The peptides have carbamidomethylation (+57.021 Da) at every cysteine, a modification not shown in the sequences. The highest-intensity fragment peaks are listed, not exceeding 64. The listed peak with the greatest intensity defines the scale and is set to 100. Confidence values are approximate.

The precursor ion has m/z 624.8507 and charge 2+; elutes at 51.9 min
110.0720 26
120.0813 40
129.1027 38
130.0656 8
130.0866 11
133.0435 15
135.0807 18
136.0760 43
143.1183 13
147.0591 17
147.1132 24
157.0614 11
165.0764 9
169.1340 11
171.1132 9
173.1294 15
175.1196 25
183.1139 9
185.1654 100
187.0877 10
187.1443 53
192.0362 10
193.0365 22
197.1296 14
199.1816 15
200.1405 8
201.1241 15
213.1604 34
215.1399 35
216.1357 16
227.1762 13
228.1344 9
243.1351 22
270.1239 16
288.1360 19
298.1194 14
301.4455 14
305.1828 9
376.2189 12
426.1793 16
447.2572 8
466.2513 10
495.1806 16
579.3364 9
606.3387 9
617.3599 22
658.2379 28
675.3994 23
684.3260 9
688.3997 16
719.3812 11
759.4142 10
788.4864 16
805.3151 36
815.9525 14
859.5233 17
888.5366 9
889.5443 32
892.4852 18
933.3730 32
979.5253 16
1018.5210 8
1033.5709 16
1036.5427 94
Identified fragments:
y1 +K 147.1132
y3 +AS 305.1828
y4 +A 376.2189
y5 +A 447.2572
y7 +GL 617.3599
y8 +A 688.3997
y10 +GF 892.4852
y11 +S 979.5253
y12 +G 1036.5427
b2 +VI 213.1604
y1-H2O 129.1027
y1-NH3 130.0866
y2-H2O 216.1357
a2 185.1654
Imm-F 120.0813
Rank 1: VIGSGFAGLAAASK 99%
Modified residues: none
Calculated mass: 1247.6874 Da
Mass error: -0.4 ppm
Matched intensity: 35%
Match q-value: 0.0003

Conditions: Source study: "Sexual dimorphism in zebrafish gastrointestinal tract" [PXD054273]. The analysed material came from Danio rerio. The sample: material: gastrointestinal tract. Digested with trypsin. The measurements used Q Exactive HF as the mass spectrometer and HCD for fragmentation.